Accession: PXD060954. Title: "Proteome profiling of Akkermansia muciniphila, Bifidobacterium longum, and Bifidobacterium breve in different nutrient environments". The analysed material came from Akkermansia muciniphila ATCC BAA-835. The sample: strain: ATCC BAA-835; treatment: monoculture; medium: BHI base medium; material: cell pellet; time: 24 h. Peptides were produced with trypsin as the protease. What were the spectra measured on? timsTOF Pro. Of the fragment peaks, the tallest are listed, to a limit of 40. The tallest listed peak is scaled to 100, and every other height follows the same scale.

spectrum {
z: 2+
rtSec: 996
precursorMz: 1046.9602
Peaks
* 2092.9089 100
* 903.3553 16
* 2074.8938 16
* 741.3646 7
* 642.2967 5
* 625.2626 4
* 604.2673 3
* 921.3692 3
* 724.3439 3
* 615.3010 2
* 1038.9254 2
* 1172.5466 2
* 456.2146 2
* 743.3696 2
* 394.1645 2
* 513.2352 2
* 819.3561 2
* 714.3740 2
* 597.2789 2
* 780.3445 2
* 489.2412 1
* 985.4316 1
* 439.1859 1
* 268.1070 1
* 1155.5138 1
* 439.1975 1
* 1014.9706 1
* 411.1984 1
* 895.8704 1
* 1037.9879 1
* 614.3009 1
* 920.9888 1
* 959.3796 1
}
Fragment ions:
- precursor, 2092.9089
- y(7)-H2O, 903.3553
- b(7), 741.3646
- b(6), 642.2967
- y(5), 604.2673
- y(7), 921.3692
- b(7)-NH3, 724.3439
- b(12), 1172.5466
- b(5), 456.2146
- y(14)^2, 819.3561
- y(4), 489.2412
- b(12)-NH3, 1155.5138
- b(5)-NH3, 439.1975
- a(6), 614.3009
Top candidate: GNGNIWVGGM[Oxidation]GIW[Oxidation]DDQDAR
Posterior probability: 0.40
Observed mass: 2091.906 Da